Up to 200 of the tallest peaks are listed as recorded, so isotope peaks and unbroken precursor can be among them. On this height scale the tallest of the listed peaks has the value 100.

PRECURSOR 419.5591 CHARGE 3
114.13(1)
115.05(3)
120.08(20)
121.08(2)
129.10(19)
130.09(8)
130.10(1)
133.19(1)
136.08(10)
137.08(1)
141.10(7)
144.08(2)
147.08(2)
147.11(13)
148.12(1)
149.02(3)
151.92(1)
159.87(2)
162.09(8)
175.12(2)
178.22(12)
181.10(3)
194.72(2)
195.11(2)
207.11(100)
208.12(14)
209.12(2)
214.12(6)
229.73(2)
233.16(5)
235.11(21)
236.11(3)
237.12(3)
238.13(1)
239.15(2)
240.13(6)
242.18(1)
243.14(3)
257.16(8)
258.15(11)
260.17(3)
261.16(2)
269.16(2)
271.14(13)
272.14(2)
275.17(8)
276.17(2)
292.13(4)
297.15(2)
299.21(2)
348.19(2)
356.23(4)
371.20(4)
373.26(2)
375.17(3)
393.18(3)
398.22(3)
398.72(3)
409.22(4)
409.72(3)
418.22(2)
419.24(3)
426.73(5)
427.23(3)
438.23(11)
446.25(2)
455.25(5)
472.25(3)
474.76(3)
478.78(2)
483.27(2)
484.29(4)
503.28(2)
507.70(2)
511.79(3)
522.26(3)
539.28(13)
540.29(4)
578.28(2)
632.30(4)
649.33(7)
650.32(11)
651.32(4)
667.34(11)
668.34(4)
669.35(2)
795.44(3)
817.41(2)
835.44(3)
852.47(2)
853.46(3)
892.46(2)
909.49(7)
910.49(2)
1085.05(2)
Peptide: SFIK[+114.0429]QTYQK [secure]
Modifications: a diglycine remnant of ubiquitin on K4; Elemental formula: C57H89N15O17; Precursor error: -0.5 ppm; Intensity explained: 69%; Backbone bonds with an ion: 7 of 8; Precursor neutral mass: 1255.655 Da
Annotated peaks: 120.08 [immonium F] | 121.08 [immonium F M+1] | 129.10 [y_1-H2O] | 130.09 [y_1-NH3] | 130.10 [y_1-H2O M+1] | 136.08 [immonium Y] | 137.08 [immonium Y M+1] | 147.11 [y_1] | 148.12 [y_1 M+1] | 207.11 [a_2] | 208.12 [a_2 M+1] | 209.12 [a_2 M+2] | 233.16 [int(FI-CO)] | 235.11 [b_2] | 236.11 [b_2 M+1] | 257.16 [y_2-H2O] | 258.15 [y_2-NH3] | 261.16 [int(FI)] | 275.17 [y_2] | 292.13 [int(YQ)] | 348.19 [b_3] | 356.23 [int(IK[+114.0429])] | 371.20 [int(K[+114.0429]Q)] | 375.17 [int(QTY-H2O)] | 393.18 [int(QTY)] | 438.23 [y_3] | 455.25 [y_6^2+] | 472.25 [int(K[+114.0429]QT)] | 484.29 [int(IK[+114.0429]Q)] | 503.28 [y_7-NH3^2+] | 511.79 [y_7^2+] | 522.26 [y_4-NH3] | 539.28 [y_4] | 540.29 [y_4 M+1] | 649.33 [y_5-H2O] | 650.32 [y_5-NH3] | 651.32 [y_5-NH3 M+1] | 667.34 [y_5] | 668.34 [y_5 M+1] | 892.46 [y_6-NH3] | 909.49 [y_6] | 910.49 [y_6 M+1]

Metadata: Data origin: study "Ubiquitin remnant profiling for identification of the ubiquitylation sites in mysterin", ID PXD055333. The sample comes from Homo sapiens. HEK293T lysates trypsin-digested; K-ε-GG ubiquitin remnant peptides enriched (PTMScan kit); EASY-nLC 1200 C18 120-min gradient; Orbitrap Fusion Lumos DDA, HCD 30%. Conditions of this sample: strain: HEK293T; material: cells; genotype: mysterin RING finger mutant (H4014N) overexpression; extract: K-ε-GG ubiquitin remnant peptide enrichment. Proteolytic enzyme: trypsin. The fragmentation method was HCD, and the measurements were made on Orbitrap Fusion Lumos.